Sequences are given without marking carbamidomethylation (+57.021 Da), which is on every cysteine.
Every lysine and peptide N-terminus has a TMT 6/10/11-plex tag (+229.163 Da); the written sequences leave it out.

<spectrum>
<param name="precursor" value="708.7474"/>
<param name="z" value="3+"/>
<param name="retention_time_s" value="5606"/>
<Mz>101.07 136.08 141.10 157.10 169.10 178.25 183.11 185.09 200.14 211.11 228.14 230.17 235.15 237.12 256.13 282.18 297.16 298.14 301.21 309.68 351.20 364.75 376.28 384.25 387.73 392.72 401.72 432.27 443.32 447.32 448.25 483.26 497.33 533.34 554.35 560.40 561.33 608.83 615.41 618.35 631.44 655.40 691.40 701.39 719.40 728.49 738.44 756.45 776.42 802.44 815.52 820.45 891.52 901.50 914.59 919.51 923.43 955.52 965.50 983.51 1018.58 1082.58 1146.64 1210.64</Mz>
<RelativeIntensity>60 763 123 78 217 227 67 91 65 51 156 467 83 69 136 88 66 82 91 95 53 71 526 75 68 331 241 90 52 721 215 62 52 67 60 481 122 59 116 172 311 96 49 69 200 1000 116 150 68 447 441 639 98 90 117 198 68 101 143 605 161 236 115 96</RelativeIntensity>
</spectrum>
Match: AM[Oxidation]IGTTYVQVSPALAK [very strong]
Mods: oxidation on M2 | Monoisotopic mass: 2123.2066 Da | Mass error: +6.5 ppm | Matched intensity: 82% | Bonds covered: 15 of 15 | Protein match: tRNA 2-selenouridine synthase (Dhaf_3130, B8G092) | Measured neutral mass: 2123.220 Da | Order not shown by the fragments: none
Peaks accounted for: Q immonium at 101.07; Y immonium at 136.08; int. PA-CO at 141.10; int. SP-CO at 157.10; int. PA at 169.10; int. SP at 185.09; int. VQ-CO at 200.14; int. VQ at 228.14; cleaved tag at 230.17; int. SPA at 256.13; int. PAL at 282.18; b1 at 301.21; y5^2 at 364.75; y1 at 376.28; b2-CH4SO at 384.25; y2 at 447.32; b2 at 448.25; b3-CH4SO at 497.33; a3 at 533.34; b4-CH4SO at 554.35; y3 at 560.40; b3 at 561.33; b4 at 618.35; y4 at 631.44; b5-CH4SO at 655.40; a5 at 691.40; b5-H2O at 701.39; b5 at 719.40; y5 at 728.49; b6-CH4SO at 756.45; b6-H2O at 802.44; y6 at 815.52; b6 at 820.45; y7 at 914.59; b7-CH4SO at 919.51; a7 at 955.52; b7-H2O at 965.50; b7 at 983.51; b8-CH4SO at 1018.58; b8 at 1082.58; b9-CH4SO at 1146.64; b9 at 1210.64

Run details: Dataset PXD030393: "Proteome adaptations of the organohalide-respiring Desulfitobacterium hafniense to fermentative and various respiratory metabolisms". Taxonomy: Desulfitobacterium hafniense DCB-2. The proteins underwent trypsin digestion. Spectra from Orbitrap Fusion Lumos, fragmentation method HCD.